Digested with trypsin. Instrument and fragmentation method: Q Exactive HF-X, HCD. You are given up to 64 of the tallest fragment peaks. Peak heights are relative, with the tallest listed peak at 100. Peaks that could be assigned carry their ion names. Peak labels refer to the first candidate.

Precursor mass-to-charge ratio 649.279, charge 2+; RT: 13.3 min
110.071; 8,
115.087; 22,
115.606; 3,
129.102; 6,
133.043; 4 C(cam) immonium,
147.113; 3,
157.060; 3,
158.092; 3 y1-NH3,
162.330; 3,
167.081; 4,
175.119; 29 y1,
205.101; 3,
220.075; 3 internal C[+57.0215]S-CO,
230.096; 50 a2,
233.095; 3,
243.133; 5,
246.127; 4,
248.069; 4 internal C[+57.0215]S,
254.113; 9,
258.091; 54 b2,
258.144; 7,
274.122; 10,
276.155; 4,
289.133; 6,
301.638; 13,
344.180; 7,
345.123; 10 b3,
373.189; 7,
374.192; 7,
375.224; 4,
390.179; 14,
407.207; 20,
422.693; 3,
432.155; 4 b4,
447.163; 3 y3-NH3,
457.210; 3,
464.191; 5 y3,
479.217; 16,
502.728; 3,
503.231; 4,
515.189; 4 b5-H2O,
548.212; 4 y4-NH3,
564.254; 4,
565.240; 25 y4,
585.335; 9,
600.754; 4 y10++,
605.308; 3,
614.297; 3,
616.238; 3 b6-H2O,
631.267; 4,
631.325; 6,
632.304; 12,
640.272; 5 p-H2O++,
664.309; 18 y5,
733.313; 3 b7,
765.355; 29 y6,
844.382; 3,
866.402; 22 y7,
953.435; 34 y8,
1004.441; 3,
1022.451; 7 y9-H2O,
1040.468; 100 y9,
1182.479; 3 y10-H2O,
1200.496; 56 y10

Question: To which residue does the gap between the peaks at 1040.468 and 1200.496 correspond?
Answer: The match is cysteine (C) with carbamidomethylation: gap 160.028, residue mass 160.031.

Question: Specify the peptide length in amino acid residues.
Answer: 11 residues long.

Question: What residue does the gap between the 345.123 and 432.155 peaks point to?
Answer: They sit 87.032 apart, and that matches serine (S) (residue mass 87.032).

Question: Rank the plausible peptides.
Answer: PC[+57.0215]SSTTVTC[+57.0215]ER - 99%

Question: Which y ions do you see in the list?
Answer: y1, y3, y4, y5, y6, y7, y8, y9 and y10.

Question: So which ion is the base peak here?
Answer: The peak at m/z 1040.468 is assigned to y9, which represents the last 9 residues (SSTTVTCER), charge 1+.

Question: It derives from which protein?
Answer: Ly-6/uPAR-related protein-1 (slurp1l.S, Q90ZP3), residues 32 to 42; it is shared, with other genes numbering 1.

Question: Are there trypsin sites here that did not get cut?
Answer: None.